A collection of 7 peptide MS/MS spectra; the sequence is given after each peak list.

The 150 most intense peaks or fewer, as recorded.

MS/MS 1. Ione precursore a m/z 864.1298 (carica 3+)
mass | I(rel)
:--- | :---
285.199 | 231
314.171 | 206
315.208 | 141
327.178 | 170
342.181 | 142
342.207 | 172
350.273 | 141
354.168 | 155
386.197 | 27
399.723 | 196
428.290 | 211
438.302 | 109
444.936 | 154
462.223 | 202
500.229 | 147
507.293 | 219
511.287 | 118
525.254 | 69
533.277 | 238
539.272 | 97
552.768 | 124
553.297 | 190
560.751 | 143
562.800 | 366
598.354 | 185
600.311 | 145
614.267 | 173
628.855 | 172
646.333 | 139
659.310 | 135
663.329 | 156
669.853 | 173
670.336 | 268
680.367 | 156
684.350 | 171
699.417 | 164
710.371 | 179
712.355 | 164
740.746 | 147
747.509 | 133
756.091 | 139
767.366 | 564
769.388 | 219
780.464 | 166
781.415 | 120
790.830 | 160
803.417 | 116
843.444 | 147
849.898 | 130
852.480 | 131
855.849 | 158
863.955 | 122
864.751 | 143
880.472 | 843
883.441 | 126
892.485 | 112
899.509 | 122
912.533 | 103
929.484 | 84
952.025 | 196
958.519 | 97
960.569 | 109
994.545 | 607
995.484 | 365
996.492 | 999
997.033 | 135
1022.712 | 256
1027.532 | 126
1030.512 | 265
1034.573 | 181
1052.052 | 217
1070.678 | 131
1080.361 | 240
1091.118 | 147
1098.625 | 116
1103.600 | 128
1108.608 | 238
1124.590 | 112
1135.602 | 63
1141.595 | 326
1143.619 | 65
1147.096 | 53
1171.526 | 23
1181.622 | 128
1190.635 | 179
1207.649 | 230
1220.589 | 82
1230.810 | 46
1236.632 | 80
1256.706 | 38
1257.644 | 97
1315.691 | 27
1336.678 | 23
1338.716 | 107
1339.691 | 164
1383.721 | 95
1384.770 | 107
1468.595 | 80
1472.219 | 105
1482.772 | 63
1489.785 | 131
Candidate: KIENLEALTELEVLDISFNMLR
Reliability: very likely, 90%
Peak annotations:
mz,ion
314.17,LEA internal
399.72,b7++
533.28,y4+
562.80,b10-NH3++
598.35,b5+
663.33,y5-NH3+
680.37,y5+
710.37,b6-NH3+
781.42,b7-NH3+
880.47,y7+
994.55,b9-H2O+
995.48,y8+
997.03,y17++
1124.59,b10-NH3+
1141.60,b10+
1190.64,y10-NH3+
1207.65,y10+
1336.68,y11+
1383.72,b12+
1482.77,b13+

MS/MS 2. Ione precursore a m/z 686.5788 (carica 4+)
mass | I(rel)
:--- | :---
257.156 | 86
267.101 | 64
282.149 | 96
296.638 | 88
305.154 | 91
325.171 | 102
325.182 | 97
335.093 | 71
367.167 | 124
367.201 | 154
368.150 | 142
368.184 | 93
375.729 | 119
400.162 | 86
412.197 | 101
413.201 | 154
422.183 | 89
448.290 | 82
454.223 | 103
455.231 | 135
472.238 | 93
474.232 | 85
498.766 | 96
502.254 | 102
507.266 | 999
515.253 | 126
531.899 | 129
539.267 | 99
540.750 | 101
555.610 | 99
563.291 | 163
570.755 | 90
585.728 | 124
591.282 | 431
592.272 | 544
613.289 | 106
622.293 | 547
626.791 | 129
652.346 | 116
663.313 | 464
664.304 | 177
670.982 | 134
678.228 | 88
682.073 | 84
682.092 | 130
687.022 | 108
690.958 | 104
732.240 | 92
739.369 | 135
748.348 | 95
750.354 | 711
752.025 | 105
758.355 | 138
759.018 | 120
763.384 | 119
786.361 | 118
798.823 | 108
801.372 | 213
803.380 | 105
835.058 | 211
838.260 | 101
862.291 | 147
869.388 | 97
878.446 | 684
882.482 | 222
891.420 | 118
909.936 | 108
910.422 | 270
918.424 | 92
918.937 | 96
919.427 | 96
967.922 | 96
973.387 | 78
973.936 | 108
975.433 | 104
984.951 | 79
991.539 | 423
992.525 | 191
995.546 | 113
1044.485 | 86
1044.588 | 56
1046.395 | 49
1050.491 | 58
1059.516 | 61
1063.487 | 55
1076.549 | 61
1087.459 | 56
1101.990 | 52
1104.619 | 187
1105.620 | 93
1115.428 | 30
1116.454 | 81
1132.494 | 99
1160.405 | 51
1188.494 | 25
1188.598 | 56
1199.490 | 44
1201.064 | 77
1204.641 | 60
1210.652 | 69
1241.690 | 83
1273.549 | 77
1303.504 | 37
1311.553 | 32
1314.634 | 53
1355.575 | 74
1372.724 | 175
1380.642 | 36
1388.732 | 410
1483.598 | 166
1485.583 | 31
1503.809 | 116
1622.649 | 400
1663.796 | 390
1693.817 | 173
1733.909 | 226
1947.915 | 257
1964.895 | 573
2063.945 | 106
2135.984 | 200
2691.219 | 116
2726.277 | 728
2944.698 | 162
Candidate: QLTEHAVEGDC(+57.02)DFHILKQDGQFR
Reliability: near certain, 99%
Peak annotations:
mz,ion
296.64,b5-NH3++
305.15,b5++
325.18,b3-H2O+
367.17,y6-NH3++
400.16,DFH internal
454.22,b4-H2O+
472.24,b4+
474.23,b9-H2O++
507.27,y4+
540.75,b10++
591.28,b5-H2O+
592.27,b5-NH3+
622.29,y5+
663.31,b6-NH3+
682.07,precursor-H2O++++
750.35,y6+
878.45,y7+
891.42,b8-NH3+
918.42,y15++
973.94,y16-H2O++
991.54,y8+
1063.49,b10-NH3+
1104.62,y9+
1105.62,y9+ isotope
1201.06,y20++
1241.69,y10+
1355.58,b12+
1388.73,y11+
1485.58,b13-NH3+
1622.65,b14-NH3+
1663.80,y13+
1964.90,y16+
2063.95,y17+

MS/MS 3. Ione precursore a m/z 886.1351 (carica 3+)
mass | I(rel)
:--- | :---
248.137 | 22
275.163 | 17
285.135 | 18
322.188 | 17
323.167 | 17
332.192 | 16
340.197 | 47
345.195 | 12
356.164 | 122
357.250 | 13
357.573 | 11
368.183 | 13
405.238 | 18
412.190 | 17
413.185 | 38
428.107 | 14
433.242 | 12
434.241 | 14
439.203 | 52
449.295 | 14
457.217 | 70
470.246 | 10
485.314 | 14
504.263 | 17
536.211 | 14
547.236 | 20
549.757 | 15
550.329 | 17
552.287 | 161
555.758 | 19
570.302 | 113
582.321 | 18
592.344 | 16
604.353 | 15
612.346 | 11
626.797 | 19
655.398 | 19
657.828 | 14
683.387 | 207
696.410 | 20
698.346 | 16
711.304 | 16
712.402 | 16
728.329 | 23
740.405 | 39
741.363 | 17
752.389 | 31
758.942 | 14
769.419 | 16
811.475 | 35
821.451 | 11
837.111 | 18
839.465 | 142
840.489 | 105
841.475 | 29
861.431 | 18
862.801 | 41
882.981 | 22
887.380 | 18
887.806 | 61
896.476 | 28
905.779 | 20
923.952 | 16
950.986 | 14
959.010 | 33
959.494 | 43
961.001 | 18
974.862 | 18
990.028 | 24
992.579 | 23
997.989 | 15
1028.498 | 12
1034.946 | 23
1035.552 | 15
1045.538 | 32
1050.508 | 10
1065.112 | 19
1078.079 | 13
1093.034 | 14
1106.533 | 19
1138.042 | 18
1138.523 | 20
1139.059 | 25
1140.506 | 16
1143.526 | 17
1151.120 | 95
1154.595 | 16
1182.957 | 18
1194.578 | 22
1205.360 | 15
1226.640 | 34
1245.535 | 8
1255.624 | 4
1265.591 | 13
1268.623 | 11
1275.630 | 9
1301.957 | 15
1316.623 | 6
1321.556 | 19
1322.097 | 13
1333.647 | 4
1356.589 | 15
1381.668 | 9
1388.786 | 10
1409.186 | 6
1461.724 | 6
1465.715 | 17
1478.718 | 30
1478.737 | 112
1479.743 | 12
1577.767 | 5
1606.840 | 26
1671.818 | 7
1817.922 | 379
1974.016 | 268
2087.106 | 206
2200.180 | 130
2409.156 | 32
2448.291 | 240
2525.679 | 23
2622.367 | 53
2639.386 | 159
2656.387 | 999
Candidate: AHFTLLGVPNKPLQC(+57.02)LDFTATGQK
Reliability: near certain, 99%
Peak annotations:
mz,ion
285.14,HF internal
332.19,y3+
340.20,PNK internal
368.18,y7-NH3++
433.24,y4+
439.20,b4-H2O+
457.22,b4+
552.29,b5-H2O+
570.30,b5+
683.39,b6+
740.41,b7+
752.39,y7+
758.94,b14++
839.47,b8+
959.01,y17++
1035.55,y19-NH3++
1151.12,y21++
1154.60,b21-NH3++
1255.62,b23++
1381.67,y12+
1388.79,b13+
1461.72,y13-NH3+
1478.74,y13+
1479.74,y13+ isotope
1606.84,y14+
1817.92,y16+
1974.02,y18+
2087.11,y19+
2200.18,y20+
2448.29,y22+
2656.39,precursor+

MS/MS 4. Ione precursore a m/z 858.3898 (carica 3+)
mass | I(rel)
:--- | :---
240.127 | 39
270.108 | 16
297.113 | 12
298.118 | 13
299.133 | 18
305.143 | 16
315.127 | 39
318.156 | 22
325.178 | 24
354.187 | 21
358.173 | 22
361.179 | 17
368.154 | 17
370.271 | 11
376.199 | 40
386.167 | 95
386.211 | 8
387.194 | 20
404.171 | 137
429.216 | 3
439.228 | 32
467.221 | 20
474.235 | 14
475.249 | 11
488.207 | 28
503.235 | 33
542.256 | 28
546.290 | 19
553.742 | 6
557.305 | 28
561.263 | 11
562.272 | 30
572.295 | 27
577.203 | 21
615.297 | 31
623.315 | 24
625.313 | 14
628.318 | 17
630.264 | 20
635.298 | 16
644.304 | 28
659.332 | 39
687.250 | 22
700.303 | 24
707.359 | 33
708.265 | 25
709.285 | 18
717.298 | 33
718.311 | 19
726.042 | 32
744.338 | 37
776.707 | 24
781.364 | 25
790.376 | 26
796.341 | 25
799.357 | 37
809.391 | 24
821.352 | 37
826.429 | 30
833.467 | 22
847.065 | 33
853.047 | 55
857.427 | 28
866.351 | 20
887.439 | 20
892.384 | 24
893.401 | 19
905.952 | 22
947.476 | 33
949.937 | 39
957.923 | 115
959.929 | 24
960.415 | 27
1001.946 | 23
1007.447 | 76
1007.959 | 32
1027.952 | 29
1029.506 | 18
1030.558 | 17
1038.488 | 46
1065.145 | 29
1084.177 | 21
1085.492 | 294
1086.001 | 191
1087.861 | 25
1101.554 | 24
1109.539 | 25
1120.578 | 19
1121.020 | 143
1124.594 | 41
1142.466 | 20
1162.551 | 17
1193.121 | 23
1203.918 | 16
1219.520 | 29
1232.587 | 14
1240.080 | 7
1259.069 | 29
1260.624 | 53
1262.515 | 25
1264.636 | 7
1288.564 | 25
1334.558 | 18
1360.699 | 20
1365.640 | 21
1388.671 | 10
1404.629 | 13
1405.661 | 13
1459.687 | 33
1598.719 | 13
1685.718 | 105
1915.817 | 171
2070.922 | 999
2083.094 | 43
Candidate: SGSTAVGVMVSPTHMYFINC(+57.02)GDSR
Reliability: very likely, 90%
Peak annotations:
mz,ion
315.13,b4-H2O+
386.17,b5-H2O+
404.17,b5+
475.25,a6+
503.24,b6+
542.26,b7-H2O+
577.20,y5-NH3+
630.26,PTHMY internal
659.33,b8+
700.30,y11++
708.27,y6+
790.38,b9+
799.36,y13++
821.35,y7+
892.38,y15++
957.92,y16++
1007.45,y17++
1085.49,y19++
1086.00,y19++ isotope
1121.02,y20++
1162.55,y21-H2O++
1262.52,y10+
2070.92,y18+

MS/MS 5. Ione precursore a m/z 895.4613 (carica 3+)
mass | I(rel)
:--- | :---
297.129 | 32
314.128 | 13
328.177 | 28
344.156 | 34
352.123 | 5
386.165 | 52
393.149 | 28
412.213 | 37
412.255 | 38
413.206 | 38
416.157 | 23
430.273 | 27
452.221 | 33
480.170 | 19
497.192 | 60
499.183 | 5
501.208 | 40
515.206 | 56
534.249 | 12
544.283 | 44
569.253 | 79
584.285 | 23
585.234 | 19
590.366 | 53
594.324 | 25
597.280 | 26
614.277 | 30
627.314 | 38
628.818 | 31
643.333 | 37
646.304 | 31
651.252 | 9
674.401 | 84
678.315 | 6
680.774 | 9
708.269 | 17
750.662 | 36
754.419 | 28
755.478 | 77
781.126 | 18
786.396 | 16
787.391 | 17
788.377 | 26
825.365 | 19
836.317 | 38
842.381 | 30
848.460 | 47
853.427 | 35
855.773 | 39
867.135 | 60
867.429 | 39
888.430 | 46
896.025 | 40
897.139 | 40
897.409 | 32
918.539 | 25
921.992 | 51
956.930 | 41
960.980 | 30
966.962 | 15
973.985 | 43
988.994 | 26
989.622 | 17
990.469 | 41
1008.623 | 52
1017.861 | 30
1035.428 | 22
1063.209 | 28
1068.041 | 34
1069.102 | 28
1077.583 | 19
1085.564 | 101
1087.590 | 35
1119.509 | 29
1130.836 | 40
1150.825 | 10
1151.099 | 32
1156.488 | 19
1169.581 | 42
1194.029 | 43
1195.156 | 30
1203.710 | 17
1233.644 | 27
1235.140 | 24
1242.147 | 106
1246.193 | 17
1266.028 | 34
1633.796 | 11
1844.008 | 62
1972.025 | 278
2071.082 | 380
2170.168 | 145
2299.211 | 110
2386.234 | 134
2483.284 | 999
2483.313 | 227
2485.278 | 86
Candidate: SNPSEVVEFSTC(+57.02)PDKPGVPVKPSVK
Reliability: very likely, 90%
Peak annotations:
mz,ion
386.17,b4+
412.26,y4-H2O+
413.21,PSEV internal
430.27,y4+
497.19,b5-H2O+
515.21,b5+
594.32,PDKPGV internal
614.28,b6+
674.40,y13++
754.42,y14++
825.37,b8-NH3+
842.38,b8+
848.46,y16++
921.99,y17++
956.93,b18-H2O++
989.62,y10-H2O+
1085.56,y20++
1233.64,y23-NH3++
1242.15,y23++
1972.03,y18+
2071.08,y19+
2170.17,y20+
2299.21,y21+
2386.23,y22+
2483.28,y23+

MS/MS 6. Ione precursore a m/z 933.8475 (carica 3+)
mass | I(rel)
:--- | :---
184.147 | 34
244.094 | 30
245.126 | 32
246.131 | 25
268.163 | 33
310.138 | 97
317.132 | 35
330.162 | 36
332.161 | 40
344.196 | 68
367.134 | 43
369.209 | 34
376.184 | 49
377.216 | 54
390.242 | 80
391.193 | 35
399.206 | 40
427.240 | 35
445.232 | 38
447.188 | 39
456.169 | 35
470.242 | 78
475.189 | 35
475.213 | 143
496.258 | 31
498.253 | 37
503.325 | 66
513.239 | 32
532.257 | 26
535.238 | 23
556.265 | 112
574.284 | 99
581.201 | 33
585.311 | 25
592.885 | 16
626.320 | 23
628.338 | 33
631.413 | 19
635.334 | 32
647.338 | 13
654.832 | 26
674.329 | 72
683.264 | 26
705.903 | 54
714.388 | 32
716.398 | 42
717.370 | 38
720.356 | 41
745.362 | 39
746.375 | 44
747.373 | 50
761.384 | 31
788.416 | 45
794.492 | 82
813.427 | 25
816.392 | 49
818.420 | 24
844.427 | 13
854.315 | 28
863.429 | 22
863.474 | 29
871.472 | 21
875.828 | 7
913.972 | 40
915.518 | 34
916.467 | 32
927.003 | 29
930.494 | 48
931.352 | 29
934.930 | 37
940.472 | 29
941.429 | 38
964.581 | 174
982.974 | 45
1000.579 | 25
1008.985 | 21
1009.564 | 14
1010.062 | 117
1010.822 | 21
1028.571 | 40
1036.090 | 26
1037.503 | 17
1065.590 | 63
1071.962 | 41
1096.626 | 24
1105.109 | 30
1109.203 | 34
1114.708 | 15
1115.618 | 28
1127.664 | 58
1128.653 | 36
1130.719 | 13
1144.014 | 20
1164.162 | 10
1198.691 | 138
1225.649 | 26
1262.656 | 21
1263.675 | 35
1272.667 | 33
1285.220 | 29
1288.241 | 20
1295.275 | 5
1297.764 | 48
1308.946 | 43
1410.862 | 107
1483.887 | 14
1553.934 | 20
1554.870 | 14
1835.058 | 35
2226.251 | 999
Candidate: ETPFVPIGMAGFAAIVAYGLYKLKSR
Reliability: very likely, 90%
Peak annotations:
mz,ion
245.13,y2-NH3+
268.16,PIG internal
310.14,b3-H2O+
344.20,PFV internal
390.24,y3+
399.21,PIGM internal
470.24,PIGMA internal
475.21,b4+
503.33,y4+
556.27,b5-H2O+
574.28,b5+
631.41,y5+
794.49,y6+
964.58,y8+
1105.11,y21-NH3++
1127.66,y9+
1198.69,y10+
1285.22,y24++
1297.76,y11+
1410.86,y12+
2226.25,y21+

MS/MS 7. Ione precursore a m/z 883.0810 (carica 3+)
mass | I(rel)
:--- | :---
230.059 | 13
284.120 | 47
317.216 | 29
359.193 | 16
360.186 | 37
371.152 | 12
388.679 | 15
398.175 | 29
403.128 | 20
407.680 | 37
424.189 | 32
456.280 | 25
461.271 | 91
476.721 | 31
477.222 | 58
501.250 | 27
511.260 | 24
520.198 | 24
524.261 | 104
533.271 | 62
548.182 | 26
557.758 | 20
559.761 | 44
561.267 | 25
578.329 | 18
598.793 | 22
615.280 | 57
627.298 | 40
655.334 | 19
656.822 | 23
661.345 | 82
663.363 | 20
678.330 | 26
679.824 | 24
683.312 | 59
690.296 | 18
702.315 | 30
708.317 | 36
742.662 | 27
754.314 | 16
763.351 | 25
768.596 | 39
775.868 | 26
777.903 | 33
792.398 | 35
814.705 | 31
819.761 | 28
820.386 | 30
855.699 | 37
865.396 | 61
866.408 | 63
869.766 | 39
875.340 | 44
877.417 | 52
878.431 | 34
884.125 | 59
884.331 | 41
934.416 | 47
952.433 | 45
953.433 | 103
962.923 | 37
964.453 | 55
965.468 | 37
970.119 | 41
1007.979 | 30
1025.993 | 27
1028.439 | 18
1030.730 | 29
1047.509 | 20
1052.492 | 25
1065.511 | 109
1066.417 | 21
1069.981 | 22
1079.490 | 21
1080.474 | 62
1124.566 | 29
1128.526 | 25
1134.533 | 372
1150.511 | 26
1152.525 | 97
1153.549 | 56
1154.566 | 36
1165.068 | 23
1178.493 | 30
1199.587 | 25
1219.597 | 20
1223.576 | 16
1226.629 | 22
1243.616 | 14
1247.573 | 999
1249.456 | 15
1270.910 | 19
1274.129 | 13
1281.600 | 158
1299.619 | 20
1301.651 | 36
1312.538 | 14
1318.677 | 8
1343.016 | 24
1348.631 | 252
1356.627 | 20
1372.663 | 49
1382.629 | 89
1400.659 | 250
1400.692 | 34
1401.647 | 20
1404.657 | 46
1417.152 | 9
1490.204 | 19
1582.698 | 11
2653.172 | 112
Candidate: RYC(+57.02)INSASLSFTPADSSEAEGSGIK
Reliability: near certain, 99%
Peak annotations:
mz,ion
317.22,y3+
359.19,SASL internal
388.68,b6-H2O++
424.19,b7-H2O++
461.27,y5+
476.72,b8++
524.26,b9-H2O++
533.27,b9++
615.28,y13-H2O++
661.35,y7+
690.30,b5-NH3+
775.87,b14-H2O++
865.40,b7+
877.42,y9+
934.42,b8-H2O+
952.43,b8+
964.45,y10+
1047.51,b9-H2O+
1065.51,b9+
1079.49,y11+
1134.53,b10-H2O+
1150.51,y12+
1152.53,b10+
1247.57,y13+
1281.60,b11-H2O+
1299.62,b11+
1348.63,y14+
1372.66,a12+
1382.63,b12-H2O+
1400.66,b12+
1582.70,y16+

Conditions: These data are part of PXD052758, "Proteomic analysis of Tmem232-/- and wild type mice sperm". In terms of species, the sample is from Mus musculus. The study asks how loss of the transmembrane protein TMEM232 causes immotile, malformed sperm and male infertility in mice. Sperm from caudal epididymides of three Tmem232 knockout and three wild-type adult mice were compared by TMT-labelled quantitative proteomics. Sperm lysed in 8 M urea with protease inhibitors, sonicated, BCA-quantified, trypsin-digested, TMT-labelled; UPLC coupled to timsTOF Pro; MaxQuant search against UniProt mouse. Cleaved with trypsin. Note that the instrument was timsTOF Pro. Peaks come from MaxQuant's processed lists, in which most multiply charged fragments are given as 1+.